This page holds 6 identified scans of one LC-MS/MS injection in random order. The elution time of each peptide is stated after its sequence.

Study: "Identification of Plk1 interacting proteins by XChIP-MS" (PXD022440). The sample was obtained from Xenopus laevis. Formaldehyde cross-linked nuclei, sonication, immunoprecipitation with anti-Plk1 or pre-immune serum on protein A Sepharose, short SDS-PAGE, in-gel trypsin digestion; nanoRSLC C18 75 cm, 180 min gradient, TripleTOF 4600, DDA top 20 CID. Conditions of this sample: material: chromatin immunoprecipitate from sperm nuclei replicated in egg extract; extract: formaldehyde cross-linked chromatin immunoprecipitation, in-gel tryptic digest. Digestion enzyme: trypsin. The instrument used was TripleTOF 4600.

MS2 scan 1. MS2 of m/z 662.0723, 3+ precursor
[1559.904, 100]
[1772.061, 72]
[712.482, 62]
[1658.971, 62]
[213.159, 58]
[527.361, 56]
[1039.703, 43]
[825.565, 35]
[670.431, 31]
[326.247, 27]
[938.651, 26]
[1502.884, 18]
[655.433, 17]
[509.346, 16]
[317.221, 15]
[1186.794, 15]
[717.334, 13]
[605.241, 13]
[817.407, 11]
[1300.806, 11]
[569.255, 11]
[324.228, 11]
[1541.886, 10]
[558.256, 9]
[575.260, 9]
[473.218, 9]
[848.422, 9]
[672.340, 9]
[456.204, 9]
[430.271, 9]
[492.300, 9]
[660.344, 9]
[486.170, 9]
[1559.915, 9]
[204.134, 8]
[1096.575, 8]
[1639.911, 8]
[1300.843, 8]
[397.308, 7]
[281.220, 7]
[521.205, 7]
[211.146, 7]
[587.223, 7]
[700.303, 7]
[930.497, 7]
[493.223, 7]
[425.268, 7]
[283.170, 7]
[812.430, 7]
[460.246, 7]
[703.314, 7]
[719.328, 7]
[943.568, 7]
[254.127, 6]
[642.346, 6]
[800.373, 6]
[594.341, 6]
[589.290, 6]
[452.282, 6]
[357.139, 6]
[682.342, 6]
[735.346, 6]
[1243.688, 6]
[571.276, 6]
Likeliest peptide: VLLVGSDNFTLIGKPLLGK (almost certain, 99%)
Matched peaks:
204.134: y2
211.146: PL internal
213.159: b2
317.221: y3
326.247: b3
527.361: y5
712.482: y7
825.565: y8
938.651: y9
1039.703: y10
1300.806: y12
1502.884: y14
1541.886: y15-H2O
1559.904: y15
1658.971: y16
1772.061: y17
Elution time: 138.9 minutes

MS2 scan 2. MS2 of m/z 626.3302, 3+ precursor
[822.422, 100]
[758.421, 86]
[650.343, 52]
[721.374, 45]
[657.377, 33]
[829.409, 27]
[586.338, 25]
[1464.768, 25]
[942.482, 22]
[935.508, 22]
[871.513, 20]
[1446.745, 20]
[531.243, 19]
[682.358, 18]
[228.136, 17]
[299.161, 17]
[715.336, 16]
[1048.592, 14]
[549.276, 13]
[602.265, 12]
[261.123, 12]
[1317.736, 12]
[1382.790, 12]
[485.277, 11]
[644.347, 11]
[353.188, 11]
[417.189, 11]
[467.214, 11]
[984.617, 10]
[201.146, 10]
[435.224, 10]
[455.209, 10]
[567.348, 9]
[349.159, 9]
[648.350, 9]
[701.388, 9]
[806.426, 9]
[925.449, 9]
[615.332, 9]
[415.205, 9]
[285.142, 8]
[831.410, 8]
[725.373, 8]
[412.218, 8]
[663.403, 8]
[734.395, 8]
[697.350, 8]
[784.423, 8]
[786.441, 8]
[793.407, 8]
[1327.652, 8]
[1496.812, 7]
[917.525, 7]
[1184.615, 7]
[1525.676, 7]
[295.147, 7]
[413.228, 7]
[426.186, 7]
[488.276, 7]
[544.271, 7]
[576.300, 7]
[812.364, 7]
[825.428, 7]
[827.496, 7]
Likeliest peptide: NIANPTAM(ox)LLTATNM(ox)LR (almost certain, 99%)
Matched peaks:
228.136: b2
586.338: y5-CH4SO
657.377: y6-CH4SO
682.358: b7
721.374: y6
758.421: y7-CH4SO
812.364: b8-NH3
822.422: y7
825.428: y15(2+)
871.513: y8-CH4SO
925.449: b9-NH3
935.508: y8
942.482: b9
1048.592: y9
1464.768: y13
Elution time: 120.4 minutes

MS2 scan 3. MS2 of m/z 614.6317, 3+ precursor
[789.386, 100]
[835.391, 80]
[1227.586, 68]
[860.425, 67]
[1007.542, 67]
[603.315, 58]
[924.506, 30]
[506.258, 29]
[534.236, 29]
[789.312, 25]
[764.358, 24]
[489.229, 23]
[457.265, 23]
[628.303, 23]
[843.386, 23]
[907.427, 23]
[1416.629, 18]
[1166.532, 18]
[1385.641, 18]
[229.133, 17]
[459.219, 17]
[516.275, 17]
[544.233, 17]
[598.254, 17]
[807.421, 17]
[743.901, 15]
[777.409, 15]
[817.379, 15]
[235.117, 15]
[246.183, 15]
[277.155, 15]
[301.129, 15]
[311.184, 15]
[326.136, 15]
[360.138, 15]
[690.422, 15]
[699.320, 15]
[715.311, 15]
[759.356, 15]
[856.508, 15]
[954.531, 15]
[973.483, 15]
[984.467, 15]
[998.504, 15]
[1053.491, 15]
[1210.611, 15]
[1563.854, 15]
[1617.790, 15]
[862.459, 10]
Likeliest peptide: FKTEEEAFAWNNEVK (almost certain, 99%)
Matched peaks:
246.183: y2
489.229: b4-NH3
506.258: b4
603.315: y5
764.358: b6
789.386: y6
817.379: b7-H2O
835.391: b7
843.386: y7-NH3
860.425: y7
1053.491: b9
Elution time: 82.6 minutes

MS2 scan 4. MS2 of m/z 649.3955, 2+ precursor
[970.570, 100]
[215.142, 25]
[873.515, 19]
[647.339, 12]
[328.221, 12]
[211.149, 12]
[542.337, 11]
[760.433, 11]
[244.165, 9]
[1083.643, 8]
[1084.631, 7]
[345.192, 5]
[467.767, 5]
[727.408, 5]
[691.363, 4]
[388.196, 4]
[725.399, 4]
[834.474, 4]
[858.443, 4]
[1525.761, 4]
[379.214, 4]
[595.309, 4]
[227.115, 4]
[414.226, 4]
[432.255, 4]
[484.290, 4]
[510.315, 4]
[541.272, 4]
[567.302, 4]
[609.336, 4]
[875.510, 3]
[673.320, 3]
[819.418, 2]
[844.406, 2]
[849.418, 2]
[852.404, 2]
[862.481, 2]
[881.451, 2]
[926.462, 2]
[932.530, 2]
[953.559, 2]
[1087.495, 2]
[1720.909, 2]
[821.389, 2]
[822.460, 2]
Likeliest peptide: TIIPLISQSTPK (almost certain, 99%)
Matched peaks:
215.142: b2
244.165: y2
328.221: b3
432.255: y4
542.337: y10(2+)
647.339: y6
760.433: y7
873.515: y8
953.559: b9
970.570: y9
1083.643: y10
Elution time: 105.6 minutes

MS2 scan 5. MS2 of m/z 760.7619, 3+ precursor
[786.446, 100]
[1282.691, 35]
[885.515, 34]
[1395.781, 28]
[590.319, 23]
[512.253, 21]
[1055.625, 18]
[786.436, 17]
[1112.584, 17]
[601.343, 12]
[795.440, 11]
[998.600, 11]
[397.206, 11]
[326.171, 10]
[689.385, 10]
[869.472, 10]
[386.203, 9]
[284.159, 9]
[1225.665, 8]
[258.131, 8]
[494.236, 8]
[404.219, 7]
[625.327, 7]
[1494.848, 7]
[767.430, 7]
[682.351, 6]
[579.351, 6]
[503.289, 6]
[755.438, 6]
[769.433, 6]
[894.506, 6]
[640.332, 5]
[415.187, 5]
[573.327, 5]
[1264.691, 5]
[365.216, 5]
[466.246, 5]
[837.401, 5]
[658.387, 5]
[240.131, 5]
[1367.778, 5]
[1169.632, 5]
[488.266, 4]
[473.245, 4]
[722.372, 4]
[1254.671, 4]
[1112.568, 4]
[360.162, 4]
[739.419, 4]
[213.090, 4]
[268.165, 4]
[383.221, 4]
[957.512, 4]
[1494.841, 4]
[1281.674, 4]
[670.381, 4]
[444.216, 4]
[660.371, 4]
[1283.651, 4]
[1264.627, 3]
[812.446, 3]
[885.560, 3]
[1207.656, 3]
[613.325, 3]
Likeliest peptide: KFPDLPGLEDLGIVPVSVEQK (almost certain, 99%)
Matched peaks:
360.162: FPD internal
386.203: y3-H2O
404.219: y3
415.187: GLED internal
444.216: SVEQ internal
473.245: FPDL internal
503.289: y4
590.319: y5
601.343: b5
613.325: b11(2+)
625.327: PGLEDL internal
689.385: y6
739.419: b14-NH3(2+)
769.433: y7-NH3
786.436: y7
885.515: y8
998.600: y9
1055.625: y10
1112.568: b10
1207.656: b11-H2O
1225.665: b11
1264.691: b12-H2O
1282.691: b12
1367.778: a13
1395.781: b13
1494.841: b14
Elution time: 155.0 minutes

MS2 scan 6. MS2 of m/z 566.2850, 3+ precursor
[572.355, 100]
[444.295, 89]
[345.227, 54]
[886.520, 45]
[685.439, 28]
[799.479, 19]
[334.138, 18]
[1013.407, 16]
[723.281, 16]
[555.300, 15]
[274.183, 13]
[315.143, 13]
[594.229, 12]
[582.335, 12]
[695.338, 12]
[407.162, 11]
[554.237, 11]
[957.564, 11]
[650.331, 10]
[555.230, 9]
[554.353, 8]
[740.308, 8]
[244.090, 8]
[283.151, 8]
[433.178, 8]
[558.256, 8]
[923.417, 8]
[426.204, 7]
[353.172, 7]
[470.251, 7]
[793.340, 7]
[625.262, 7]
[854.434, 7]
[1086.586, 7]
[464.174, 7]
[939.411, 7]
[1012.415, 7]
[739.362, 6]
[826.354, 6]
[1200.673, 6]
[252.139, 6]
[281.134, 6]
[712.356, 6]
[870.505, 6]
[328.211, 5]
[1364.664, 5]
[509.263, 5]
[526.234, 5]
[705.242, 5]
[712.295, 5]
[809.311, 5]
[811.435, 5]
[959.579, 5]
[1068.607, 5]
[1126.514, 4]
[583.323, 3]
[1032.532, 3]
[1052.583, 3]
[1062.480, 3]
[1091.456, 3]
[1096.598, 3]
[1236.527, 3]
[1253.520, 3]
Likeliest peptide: GEFYNEASNLQVAVR (almost certain, 99%)
Matched peaks:
274.183: y2
334.138: b3
345.227: y3
444.295: y4
572.355: y5
594.229: b5-NH3
685.439: y6
799.479: y7
886.520: y8
957.564: y9
1012.415: b9
1086.586: y10
1236.527: b11-NH3
1253.520: b11
Elution time: 97.1 minutes